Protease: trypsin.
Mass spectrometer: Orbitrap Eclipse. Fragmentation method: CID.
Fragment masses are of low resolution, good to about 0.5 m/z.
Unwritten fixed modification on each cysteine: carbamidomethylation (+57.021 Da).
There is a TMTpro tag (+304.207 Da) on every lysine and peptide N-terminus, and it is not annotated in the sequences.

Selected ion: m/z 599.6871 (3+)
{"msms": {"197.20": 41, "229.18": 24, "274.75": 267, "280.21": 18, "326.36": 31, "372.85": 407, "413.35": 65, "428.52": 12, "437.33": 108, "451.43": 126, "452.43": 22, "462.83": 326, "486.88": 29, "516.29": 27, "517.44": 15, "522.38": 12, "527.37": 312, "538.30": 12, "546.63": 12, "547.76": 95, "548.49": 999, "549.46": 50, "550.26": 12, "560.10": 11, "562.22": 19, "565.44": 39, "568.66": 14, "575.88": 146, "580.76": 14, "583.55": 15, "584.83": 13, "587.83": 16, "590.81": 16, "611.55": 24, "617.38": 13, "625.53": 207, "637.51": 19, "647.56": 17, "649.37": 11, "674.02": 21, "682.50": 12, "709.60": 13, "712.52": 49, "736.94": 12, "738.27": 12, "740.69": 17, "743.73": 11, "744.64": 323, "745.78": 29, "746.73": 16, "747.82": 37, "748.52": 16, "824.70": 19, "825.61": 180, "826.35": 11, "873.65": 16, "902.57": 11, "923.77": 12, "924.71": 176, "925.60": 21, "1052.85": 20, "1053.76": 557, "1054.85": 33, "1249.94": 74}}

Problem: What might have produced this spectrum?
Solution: MEFLVEPVPK
Estimated probability: 99%
Competing matches: none

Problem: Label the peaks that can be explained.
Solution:
ion	m/z
y2	548.49
b6	1053.76
y4²⁺	372.85
b5²⁺	462.83
y4	744.64
b6²⁺	527.37
y2²⁺	274.75
b8²⁺	625.53
b4	825.61
b5	924.71
b7²⁺	575.88
y1	451.43
y5²⁺	437.33
b8	1249.94
b4²⁺	413.35
y2 isotope	549.46
b3	712.52
b2	565.44
b6 isotope	1054.85
y6²⁺	486.88
y4 isotope	745.78
y1 isotope	452.43
b5 isotope	925.60
b9²⁺	674.02
y5	873.65

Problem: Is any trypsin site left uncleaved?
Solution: No.

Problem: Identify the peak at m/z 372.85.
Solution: It is y4²⁺ at m/z 372.85: the last 4 residues (PVPK), charge 2+.

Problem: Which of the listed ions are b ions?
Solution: b2, b3, b4, b5, b6, b7, b8 and b9.